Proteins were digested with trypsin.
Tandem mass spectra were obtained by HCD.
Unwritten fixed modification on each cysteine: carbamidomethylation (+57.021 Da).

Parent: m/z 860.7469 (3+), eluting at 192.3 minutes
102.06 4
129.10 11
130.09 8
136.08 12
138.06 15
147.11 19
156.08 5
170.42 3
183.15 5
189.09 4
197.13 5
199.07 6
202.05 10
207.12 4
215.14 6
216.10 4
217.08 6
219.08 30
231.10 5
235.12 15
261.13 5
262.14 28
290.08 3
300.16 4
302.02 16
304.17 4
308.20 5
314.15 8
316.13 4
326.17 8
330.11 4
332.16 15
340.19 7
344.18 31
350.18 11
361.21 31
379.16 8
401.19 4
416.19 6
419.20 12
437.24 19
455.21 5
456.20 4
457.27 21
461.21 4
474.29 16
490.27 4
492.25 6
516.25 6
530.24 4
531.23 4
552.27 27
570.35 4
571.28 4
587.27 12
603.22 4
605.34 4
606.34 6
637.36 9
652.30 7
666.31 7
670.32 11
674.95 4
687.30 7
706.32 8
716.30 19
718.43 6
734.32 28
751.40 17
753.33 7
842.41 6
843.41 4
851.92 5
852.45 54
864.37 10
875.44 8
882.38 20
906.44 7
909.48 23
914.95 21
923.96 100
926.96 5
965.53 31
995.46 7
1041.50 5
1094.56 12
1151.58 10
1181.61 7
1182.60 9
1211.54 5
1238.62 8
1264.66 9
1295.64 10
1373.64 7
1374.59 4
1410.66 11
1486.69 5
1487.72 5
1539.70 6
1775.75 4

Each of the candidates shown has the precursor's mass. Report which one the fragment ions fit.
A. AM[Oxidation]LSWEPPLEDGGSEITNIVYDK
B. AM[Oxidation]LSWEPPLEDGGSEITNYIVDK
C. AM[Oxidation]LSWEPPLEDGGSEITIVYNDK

AM[Oxidation]LSWEPPLEDGGSEITNYIVDK, labeled B.

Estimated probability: 99%
Matched peaks:
immonium E 102.06
y1-H2O 129.10
y1-NH3 130.09
immonium Y 136.08
y1 147.11
internal SE-CO 189.09
internal IT-H2O 197.13
internal SE-H2O 199.07
internal IT 215.14
internal TN 216.10
internal SE 217.08
b2 219.08
internal M[Oxidation]L 261.13
y2 262.14
a3 304.17
internal PPL 308.20
internal WE 316.13
b3 332.16
internal PLE 340.19
y3-NH3 344.18
y3 361.21
internal TNY 379.16
b4-H2O 401.19
b4 419.20
internal EPPL 437.24
internal PLED 455.21
y4-NH3 457.27
y4 474.29
internal NYIV 490.27
internal LSWE 516.25
internal PPLED 552.27
b5-H2O 587.27
y5 637.36
b6-CH4SO 670.32
a6 706.32
b6-H2O 716.30
b6 734.32
y6 751.40
y7 852.45
y16(2+) 875.44
y17-H2O(2+) 914.95
y17(2+) 923.96
y8 965.53
b9 1041.50
y9 1094.56
y10 1181.61
y10 iso1 1182.60
y11 1238.62
y12 1295.64
y13 1410.66
y14 1539.70